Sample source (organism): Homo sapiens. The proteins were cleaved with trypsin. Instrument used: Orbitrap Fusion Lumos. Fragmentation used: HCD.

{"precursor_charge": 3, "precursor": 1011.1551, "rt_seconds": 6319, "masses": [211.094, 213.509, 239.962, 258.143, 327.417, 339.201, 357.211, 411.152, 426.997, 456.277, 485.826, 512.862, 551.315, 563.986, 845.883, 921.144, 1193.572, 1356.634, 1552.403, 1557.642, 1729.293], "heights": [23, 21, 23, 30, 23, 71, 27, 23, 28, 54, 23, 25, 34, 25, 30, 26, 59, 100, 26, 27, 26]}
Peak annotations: 551.315 y5, 1193.572 y11, 1356.634 y12, 258.143 b2, 357.211 b3, 456.277 b4, 339.201 b3-H2O
Rank 1: (cam)-ISVVWNDDSSSTLTIYNANIDDAGIYK
Reliability: tentative, 40%
Competing matches: none in contention
Measured neutral mass: 3030.443 Da